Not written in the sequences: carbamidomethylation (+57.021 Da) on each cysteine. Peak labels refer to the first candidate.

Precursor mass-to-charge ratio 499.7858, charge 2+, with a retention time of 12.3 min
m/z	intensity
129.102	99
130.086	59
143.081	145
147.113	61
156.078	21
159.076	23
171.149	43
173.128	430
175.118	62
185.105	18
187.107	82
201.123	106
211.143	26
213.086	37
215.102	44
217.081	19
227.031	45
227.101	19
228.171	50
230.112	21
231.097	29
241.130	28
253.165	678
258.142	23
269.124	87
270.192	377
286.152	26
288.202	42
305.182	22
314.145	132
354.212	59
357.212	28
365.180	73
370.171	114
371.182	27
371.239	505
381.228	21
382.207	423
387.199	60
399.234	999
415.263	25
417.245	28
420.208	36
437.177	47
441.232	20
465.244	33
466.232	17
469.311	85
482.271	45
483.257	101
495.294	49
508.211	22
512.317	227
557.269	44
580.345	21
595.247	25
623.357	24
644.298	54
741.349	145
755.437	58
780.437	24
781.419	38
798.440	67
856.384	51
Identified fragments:
ion	m/z
y1-H2O	129.102
y1-NH3	130.086
y1	147.113
a2	173.128
b2	201.123
b3	258.142
y3	415.263
y4-NH3	495.294
y4	512.317
y5-NH3	623.357
y7-H2O	780.437
y7-NH3	781.419
y7	798.440
First choice: SLGTQPPK[Carbamyl]K
Confidence: 65%
Observed mass: 997.557 Da

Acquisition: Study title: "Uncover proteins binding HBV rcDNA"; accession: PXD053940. The sample under study is from Homo sapiens. Recorded for this sample: strain: HepG2-NTCP-K7; material: cell extract; time: 5 min; extract: streptavidin bead pull-down, urea elution. The digestion used trypsin. Instrument: Orbitrap Exploris 480; fragmentation: HCD.